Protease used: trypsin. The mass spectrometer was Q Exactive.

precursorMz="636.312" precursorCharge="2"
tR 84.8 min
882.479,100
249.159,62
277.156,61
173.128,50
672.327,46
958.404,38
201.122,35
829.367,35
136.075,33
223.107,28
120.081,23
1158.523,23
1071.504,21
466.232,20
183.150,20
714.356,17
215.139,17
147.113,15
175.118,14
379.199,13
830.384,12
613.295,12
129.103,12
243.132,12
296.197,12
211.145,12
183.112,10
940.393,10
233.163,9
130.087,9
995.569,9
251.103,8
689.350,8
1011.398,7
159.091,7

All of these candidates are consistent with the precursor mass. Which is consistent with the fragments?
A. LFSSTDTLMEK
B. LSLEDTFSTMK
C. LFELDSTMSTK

Answer: B (LSLEDTFSTMK). Matching the b and y ions to the spectrum gives 2 for A, 10 for B and 3 for C.

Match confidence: secure
Fragment matches: 120.081: imm. F, 129.103: y1-H2O+, 130.087: y1-NH3+, 147.113: y1+, 173.128: a2+, 183.112: b2-H2O+, 201.122: b2+, 215.139: int(LE-CO), 243.132: int(LE), 296.197: b3-H2O+, 379.199: y3+, 466.232: y4+, 613.295: y5+, 714.356: y6+, 829.367: y7+, 940.393: y8-H2O+, 958.404: y8+, 1071.504: y9+, 1158.523: y10+